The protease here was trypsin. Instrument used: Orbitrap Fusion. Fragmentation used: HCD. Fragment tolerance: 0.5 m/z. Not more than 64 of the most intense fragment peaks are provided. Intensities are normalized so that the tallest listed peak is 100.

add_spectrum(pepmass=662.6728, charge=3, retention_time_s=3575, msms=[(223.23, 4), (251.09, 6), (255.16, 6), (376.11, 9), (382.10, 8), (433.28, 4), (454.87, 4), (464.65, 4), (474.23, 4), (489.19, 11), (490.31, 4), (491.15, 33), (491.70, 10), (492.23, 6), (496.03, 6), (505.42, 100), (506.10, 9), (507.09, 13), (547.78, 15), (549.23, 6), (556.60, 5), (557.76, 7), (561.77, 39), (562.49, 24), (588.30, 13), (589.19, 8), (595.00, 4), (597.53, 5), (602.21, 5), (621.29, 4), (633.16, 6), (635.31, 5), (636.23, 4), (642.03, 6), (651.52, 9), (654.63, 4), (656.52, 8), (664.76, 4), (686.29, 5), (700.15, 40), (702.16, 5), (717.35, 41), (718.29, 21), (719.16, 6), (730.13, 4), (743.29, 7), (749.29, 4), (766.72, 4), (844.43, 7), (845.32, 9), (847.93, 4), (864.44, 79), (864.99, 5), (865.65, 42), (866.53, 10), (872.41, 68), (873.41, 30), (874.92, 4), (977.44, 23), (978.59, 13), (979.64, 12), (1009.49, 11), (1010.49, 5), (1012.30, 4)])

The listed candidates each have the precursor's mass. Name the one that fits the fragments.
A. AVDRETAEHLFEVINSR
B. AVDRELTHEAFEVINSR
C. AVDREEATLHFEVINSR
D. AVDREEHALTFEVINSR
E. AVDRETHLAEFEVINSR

It's A: AVDRETAEHLFEVINSR. b and y ions matched in the spectrum: 15 for A, 10 for B, 11 for C, 10 for D and 10 for E.

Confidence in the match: 0.99
Ions assigned:
b9^2+: 505.42
y7: 864.44
b8: 872.41
y6: 717.35
b12^2+: 700.15
b10^2+: 561.77
b8 13C: 873.41
y8: 977.44
y6 13C: 718.29
y5: 588.30
y8 13C: 978.59
b9: 1009.49
y4 or y8^2+: 489.19
y3: 376.11
y9^2+: 557.76
b7: 743.29
b11^2+: 635.31
b9 13C: 1010.49
b13^2+: 749.29